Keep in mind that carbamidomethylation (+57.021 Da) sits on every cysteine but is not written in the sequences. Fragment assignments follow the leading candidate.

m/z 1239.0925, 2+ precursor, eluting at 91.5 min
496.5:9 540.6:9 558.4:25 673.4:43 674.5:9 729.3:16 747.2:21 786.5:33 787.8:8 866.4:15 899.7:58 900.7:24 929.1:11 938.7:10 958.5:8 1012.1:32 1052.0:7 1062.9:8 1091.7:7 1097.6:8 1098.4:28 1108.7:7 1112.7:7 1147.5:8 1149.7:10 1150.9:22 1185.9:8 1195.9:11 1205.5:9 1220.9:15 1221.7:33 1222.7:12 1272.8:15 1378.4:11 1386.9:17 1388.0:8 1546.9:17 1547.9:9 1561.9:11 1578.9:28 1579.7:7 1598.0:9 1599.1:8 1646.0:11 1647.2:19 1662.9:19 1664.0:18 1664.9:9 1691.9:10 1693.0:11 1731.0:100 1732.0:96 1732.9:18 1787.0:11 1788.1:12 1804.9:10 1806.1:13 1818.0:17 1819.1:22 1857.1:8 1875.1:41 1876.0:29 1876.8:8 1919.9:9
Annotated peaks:
y5 558.4
y6 +D 673.4
y7 +L 786.5
y8 +L 899.7
y10 +NV 1112.7
y11 +C 1272.8
y12 +N 1386.9
y13 +C 1546.9
y15 +PS 1731.0
y16 +S 1818.0
y17 +G 1875.1
y21 2+ 1147.5
b11 1091.7
b15 1578.9
b16 +L 1691.9
b17 +L 1804.9
b18 +D 1919.9
y17-H2O 2+ 929.1
y19-H2O 2+ 1052.0
b15-NH3 1561.9
b17-H2O 1787.0
y6 M+1 674.5
y8 M+1 900.7
y12 M+1 1388.0
y13 M+1 1547.9
b15 M+1 1579.7
b16 M+1 1693.0
y15 M+1 1732.0
b17-H2O M+1 1788.1
b17 M+1 1806.1
y16 M+1 1819.1
y17 M+1 1876.0
Proposed peptide: ALGDVFGSPSCNCNVLLDQALAR - confident
PTMs: only the fixed ones
Formula: C104H169N31O35S2
Mass error: -5.4 ppm
Cleavages seen: 12 of 22
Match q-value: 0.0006
Order not fixed by the main ion series: A1-L2, G3-F6, P9-S10, N14-V15, Q19-R23

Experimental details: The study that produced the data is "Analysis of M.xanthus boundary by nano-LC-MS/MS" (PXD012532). Origin (species): Myxococcus xanthus DK 1622. Experimental condition: strain: DK1622; material: colony cells from interaction zone; medium: CTT agar (1.5%); pairing: wild type with wild type (non-boundary); genotype: wild type. Protease used: trypsin. Setup: LTQ Orbitrap Velos, CID. Fragment tolerance: 0.5 m/z.